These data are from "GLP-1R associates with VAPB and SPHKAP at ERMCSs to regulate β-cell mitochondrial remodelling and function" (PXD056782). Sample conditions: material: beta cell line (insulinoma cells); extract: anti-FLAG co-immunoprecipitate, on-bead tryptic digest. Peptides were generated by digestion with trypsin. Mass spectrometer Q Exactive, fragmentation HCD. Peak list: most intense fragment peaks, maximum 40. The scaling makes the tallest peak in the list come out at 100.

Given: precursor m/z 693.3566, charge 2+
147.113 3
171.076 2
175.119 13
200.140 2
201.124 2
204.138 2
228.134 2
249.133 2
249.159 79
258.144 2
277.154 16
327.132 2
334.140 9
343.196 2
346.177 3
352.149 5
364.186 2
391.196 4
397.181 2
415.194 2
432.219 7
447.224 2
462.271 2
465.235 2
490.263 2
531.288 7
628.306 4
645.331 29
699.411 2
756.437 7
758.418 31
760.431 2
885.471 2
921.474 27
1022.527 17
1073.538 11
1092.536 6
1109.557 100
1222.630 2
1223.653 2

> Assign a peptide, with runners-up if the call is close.
1. YISTYINVQER (high, 99%)

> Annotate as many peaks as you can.
- 1109.557: y9
- 249.159: a2
- 758.418: y6
- 645.331: y5
- 921.474: y7
- 1022.527: y8
- 277.154: b2
- 175.119: y1
- 334.140: STY-18 internal
- 432.219: y3
- 531.288: y4
- 1092.536: y9-17
- 352.149: STY internal
- 391.196: YIN internal
- 346.177: b3-18
- 364.186: b3
- 201.124: IS internal
- 415.194: y3-17
- 490.263: YINV internal
- 228.134: IN internal
- 447.224: b4-18
- 1222.630: y10
- 200.140: IN-28 internal
- 465.235: b4